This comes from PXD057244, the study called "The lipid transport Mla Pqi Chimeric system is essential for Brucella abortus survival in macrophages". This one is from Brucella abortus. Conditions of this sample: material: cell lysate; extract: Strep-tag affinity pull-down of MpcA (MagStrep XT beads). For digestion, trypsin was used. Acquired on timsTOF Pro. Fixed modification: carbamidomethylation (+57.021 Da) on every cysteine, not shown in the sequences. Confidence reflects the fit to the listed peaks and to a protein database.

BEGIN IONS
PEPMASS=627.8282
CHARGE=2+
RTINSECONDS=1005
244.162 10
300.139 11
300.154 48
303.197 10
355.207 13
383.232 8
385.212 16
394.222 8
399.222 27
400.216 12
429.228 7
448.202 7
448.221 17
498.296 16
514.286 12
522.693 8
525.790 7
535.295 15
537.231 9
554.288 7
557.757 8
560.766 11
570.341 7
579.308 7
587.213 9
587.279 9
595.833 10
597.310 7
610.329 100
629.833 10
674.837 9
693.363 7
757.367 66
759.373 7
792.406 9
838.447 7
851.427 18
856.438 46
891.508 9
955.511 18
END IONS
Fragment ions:
355.207  y3
610.329  y6
757.367  y7
856.438  y8
955.511  y9
300.154  b3
399.222  b4
498.296  b5
693.363  y7-CH4SO
891.508  y9-CH4SO
525.790  y10-H2O^2
595.833  prec-CH4SO^2
Possible sequences:
  DAIVVM[Oxidation]PGTHAK (fairly confident)
Chemical formula: C54H91N15O17S
Calculated monoisotopic mass: 1253.6438 Da
Protein match: DgoK, 2-dehydro-3-deoxygalactonokinase (dgoK, Q579F6)
Species: Brucella abortus